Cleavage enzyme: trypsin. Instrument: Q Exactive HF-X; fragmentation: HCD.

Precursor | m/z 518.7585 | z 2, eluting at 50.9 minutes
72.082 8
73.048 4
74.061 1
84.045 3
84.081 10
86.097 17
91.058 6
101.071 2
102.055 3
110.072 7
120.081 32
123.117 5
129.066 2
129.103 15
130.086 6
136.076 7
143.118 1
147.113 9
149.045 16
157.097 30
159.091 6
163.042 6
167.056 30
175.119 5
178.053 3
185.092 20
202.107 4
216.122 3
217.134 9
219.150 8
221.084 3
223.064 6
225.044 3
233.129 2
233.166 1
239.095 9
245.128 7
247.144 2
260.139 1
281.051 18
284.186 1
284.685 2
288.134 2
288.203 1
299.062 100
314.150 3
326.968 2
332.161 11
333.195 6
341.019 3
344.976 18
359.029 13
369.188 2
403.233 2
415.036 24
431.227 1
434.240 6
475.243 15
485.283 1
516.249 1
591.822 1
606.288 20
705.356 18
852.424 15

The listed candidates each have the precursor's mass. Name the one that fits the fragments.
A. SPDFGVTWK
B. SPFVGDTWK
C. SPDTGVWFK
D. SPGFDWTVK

B fits best.

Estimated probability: 99%
Identified fragments: 72.082 (immonium V) | 74.061 (immonium T) | 84.081 (immonium K-NH3) | 120.081 (immonium F) | 129.103 (y1-H2O) | 130.086 (y1-NH3) | 147.113 (y1) | 157.097 (a2) | 159.091 (immonium W) | 185.092 (b2) | 314.150 (b3-H2O) | 332.161 (b3) | 333.195 (y2) | 403.233 (a4) | 431.227 (b4) | 434.240 (y3) | 475.243 (y8(2+)) | 516.249 (internal-PFVGD) | 606.288 (y5) | 705.356 (y6) | 852.424 (y7)